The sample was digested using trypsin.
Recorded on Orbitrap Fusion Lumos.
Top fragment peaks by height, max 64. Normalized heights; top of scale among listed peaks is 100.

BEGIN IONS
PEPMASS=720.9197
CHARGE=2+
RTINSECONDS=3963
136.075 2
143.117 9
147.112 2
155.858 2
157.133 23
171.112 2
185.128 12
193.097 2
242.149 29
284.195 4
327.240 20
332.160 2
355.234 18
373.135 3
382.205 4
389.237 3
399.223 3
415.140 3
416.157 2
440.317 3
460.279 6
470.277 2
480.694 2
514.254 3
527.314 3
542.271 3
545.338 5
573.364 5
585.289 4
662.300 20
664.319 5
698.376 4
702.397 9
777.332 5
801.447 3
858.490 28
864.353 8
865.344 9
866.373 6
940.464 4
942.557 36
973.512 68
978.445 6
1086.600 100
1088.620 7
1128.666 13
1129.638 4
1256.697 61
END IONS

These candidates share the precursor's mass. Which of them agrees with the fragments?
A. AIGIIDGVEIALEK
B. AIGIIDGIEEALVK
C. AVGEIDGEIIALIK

Answer: A (AIGIIDGVEIALEK).

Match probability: 0.99
Ion assignments:
m/z 147.112: y1
m/z 389.237: y3
m/z 460.279: y4
m/z 573.364: y5
m/z 702.397: y6
m/z 858.490: y8
m/z 973.512: y9
m/z 1086.600: y10
m/z 1256.697: y12
m/z 185.128: b2
m/z 242.149: b3
m/z 355.234: b4
m/z 157.133: a2
m/z 327.240: a4
m/z 143.117: internal IG-CO
m/z 171.112: internal IG
m/z 284.195: internal IGI
m/z 399.223: internal GIID